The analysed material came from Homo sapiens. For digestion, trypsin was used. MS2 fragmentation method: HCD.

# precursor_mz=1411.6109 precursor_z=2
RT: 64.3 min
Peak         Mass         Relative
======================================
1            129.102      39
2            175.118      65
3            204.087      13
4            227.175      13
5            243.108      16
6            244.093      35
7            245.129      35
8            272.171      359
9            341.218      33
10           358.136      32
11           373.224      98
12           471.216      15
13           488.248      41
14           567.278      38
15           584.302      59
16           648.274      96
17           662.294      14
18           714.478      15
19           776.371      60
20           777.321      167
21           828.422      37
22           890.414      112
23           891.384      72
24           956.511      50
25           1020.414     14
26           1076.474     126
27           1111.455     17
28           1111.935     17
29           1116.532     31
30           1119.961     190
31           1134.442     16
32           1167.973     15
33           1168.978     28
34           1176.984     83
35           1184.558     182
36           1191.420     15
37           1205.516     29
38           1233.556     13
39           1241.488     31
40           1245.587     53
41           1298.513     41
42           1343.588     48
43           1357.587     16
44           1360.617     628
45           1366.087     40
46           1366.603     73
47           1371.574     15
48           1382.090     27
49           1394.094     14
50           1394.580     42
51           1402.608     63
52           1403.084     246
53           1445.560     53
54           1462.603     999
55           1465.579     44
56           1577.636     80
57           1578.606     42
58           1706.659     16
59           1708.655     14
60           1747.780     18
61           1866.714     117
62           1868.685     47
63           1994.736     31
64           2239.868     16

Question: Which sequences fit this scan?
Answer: LLNENPFKC(+57.02)EDPC(+57.02)EGENKC(+57.02)SEPR
P(correct): 99%

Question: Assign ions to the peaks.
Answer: 175.12 is y_1+ | 227.18 is b_2+ | 244.09 is internal NE | 245.13 is internal PF | 272.17 is y_2+ | 341.22 is b_3+ | 358.14 is internal NEN | 373.22 is internal PFK | 471.22 is y_4-NH3+ | 488.25 is y_4+ | 567.28 is b_5-NH3+ | 584.30 is b_5+ | 648.27 is y_5+ | 662.29 is internal PFKC(+57.02)E | 776.37 is y_6+ | 777.32 is internal PFKC(+57.02)ED | 828.42 is b_7+ | 890.41 is y_7+ | 956.51 is b_8+ | 1076.47 is y_9+ | 1111.46 is y_18-NH3++ | 1119.96 is y_18++ | 1176.98 is y_19++ | 1205.52 is y_10+ | 1245.59 is b_10+ | 1298.51 is y_21++ | 1343.59 is b_11-NH3+ | 1360.62 is b_11+ | 1402.61 is precursor-H2O++ | 1403.08 is precursor-NH3++ | 1445.56 is y_12-NH3+ | 1462.60 is y_12+ | 1577.64 is y_13+ | 1706.66 is y_14+ | 1866.71 is y_15+

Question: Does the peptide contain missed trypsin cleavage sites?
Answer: 2 found, after K8 and K18.

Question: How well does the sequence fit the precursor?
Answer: We calculate m/z 1411.6126, so the error is -1.2 ppm.

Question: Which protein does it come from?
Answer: A-kinase anchor protein 4 (AKAP4, Q5JQC9), residues 637 to 659.

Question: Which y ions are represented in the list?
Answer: y1, y2, y4, y5, y6, y7, y9, y10, y12, y13, y14, y15, y18, y19 and y21.